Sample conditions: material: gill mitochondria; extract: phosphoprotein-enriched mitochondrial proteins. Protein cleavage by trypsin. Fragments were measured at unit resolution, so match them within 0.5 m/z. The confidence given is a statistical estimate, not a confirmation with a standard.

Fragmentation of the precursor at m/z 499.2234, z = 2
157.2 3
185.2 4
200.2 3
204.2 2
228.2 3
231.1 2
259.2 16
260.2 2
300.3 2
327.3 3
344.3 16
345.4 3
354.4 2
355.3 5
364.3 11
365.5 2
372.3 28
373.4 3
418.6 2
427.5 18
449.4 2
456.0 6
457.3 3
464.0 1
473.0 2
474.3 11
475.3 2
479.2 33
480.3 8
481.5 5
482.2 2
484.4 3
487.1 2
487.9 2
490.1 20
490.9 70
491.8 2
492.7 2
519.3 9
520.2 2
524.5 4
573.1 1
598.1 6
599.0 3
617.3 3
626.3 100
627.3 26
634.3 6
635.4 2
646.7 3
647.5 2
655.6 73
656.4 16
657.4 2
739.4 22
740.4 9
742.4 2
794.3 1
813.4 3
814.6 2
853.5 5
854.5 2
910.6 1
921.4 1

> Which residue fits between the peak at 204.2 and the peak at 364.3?
For a gap of 160.1, the match is cysteine (C) with carbamidomethylation, with residue mass 160.0.

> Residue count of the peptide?
Peptide length = 9 residues.

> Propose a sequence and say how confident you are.
SGNLFDC[Carbamidomethyl]GK, 99%

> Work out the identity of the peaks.
204.2 y2, 259.2 b3, 344.3 a4, 355.3 b4-NH3, 364.3 y3, 365.5 y3 13C, 372.3 b4, 373.4 b4 13C, 427.5 y7 2+, 456.0 y8 2+, 479.2 y4, 480.3 y4 13C, 490.1 precursor-H2O 2+, 519.3 b5, 520.2 b5 13C, 617.3 b6-NH3, 626.3 y5, 627.3 y5 13C, 634.3 b6, 635.4 b6 13C, 739.4 y6, 740.4 y6 13C, 794.3 b7, 853.5 y7, 854.5 y7 13C

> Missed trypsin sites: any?
No site was missed.